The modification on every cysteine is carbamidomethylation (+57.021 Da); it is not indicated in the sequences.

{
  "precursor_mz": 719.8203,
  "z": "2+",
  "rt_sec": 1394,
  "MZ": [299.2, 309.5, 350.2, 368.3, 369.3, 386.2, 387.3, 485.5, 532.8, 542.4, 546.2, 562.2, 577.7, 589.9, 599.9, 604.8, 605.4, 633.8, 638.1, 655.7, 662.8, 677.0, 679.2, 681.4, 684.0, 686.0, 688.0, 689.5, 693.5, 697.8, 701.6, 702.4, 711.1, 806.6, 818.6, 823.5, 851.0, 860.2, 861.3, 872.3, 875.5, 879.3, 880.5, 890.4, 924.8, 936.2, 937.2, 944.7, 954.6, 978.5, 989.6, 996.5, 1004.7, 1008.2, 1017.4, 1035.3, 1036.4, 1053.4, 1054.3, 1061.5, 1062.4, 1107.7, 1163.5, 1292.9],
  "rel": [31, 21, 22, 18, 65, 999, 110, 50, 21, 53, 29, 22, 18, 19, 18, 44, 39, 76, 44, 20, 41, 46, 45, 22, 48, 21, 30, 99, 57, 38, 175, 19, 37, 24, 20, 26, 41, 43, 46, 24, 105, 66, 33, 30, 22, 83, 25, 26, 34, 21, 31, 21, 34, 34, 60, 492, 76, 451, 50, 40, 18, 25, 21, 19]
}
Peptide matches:
1. ETM(+15.99)GEGEFGVPNR 0.99
Formula: C59H91N17O23S
Theoretical neutral mass: 1437.6194 Da
Mass error: +4.6 ppm
Backbone bonds with an ion: 7 of 12
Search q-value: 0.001
Source protein: Procyclic form surface glycoprotein (Tb10.26.0790, Q389L7)
Position in protein: 249-261
Organism: Trypanosoma brucei
Residues whose order the peaks leave open: E1-T2, M3-G4, G6-E7, P11-R13
Assigned peaks: 386.2 = y3, 485.5 = y4, 542.4 = y5, 689.5 = y6, 875.5 = y8, 1004.7 = y9, 604.8 = y11(2+), 1053.4 = b10, 368.3 = y3-18, 369.3 = y3-17, 546.2 = b5-18, 879.3 = b8-18, 350.2 = a3, 387.3 = y3+i, 880.5 = b8-18+i, 1054.3 = b10+i

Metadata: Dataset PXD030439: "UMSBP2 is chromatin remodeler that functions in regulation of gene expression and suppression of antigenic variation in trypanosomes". Sample: Trypanosoma brucei. Recorded for this sample: material: cell lysate; treatment: affinity pull-down with TbUMSBP2 bait; extract: high-salt eluate, SDS-PAGE gel band, tryptic digest. The proteins underwent trypsin digestion. Instrument: LTQ Orbitrap (fragmentation by CID). Expect fragment mass errors of up to 0.5 m/z.